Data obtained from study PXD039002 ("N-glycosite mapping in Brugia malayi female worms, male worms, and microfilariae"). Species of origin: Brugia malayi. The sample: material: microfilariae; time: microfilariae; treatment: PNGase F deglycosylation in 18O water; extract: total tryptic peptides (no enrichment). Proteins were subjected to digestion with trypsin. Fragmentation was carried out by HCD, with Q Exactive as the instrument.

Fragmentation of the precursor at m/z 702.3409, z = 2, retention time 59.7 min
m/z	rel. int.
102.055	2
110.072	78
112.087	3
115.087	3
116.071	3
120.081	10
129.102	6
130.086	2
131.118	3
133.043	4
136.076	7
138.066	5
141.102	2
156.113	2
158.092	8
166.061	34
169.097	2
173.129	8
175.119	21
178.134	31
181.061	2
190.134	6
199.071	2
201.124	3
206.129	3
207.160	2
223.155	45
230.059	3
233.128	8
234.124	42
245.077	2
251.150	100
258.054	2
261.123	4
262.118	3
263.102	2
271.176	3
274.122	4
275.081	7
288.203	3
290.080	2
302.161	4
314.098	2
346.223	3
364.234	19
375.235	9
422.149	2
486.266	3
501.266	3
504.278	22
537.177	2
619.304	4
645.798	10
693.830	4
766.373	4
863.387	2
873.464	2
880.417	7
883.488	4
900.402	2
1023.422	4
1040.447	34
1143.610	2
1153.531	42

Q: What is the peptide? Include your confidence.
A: LHIC(+57.02)NFDESLR 99%

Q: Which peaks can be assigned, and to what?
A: imm E = 102.055, imm H = 110.072, imm R-NH3 = 112.087, imm F = 120.081, imm C(cam) = 133.043, y1-NH3 = 158.092, int. SL-CO = 173.129, y1 = 175.119, int. SL = 201.124, a2 = 223.155, int. NF-CO = 234.124, int. DE = 245.077, b2 = 251.150, int. NF = 262.118, int. FD = 263.102, y2-NH3 = 271.176, int. IC(+57.02) = 274.122, int. C(+57.02)N = 275.081, y2 = 288.203, b3-H2O = 346.223, b3 = 364.234, y3 = 375.235, int. C(+57.02)NF = 422.149, y4-H2O = 486.266, y4 = 504.278, int. C(+57.02)NFD = 537.177, y5 = 619.304, y10^2 = 645.798, p-NH3^2 = 693.830, y6 = 766.373, y7-NH3 = 863.387, y7 = 880.417, b7 = 900.402, y8-NH3 = 1023.422, y8 = 1040.447, y9 = 1153.531